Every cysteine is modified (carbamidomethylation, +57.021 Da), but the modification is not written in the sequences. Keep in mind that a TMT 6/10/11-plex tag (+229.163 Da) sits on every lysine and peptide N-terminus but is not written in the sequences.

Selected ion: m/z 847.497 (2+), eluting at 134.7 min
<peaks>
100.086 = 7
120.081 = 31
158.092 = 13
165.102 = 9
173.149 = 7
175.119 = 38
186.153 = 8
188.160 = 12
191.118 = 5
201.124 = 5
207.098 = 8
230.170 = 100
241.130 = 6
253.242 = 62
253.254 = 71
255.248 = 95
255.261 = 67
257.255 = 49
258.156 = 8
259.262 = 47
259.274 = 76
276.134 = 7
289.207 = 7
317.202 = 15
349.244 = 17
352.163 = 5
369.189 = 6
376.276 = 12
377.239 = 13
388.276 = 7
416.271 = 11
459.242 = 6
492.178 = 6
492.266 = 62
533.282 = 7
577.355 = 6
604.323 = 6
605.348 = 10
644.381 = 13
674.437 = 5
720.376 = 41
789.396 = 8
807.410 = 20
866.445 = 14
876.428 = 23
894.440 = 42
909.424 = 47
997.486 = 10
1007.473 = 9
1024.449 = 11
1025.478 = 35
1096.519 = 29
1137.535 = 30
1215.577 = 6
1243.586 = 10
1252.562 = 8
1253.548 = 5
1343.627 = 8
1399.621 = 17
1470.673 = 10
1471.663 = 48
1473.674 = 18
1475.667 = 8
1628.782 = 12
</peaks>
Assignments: {"tag ion": 230.17, "Imm-F": 120.08, "b1": 317.20, "b4": 644.38, "y1": 376.28, "b2": 416.27, "a2": 388.28, "a1": 289.21, "y4": 674.44}
Top hit: SVIDQTFANIK
Est. probability: 90%
Also possible: n/a
PTMs: only the fixed ones
Elemental formula: C71[13C]8H130N16[15N]2O22
Cleavages seen: 5 of 10
Taxon: Mytilus galloprovincialis
Measured neutral mass: 1692.979 Da
Apparently also in the isolation window: FDIDSSMAFQM[Oxidation]R, 2+, precursor 846.90. Ions: y1 175.12, b2 492.27, b3 605.35, b4 720.38, b5 807.41, b6 894.44, b7 1025.48, b8 1096.52, b9 1243.59

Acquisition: Taxonomy: Mytilus galloprovincialis. The sample: material: oocytes; multiplexed conditions: seawater control, DMSO 1.5 M, ethylene glycol 1.5 M, each cryoprotectant with flash freezing or monitored slow freezing; fraction: 6. The digest was prepared with trypsin. Spectra from LTQ Orbitrap Elite.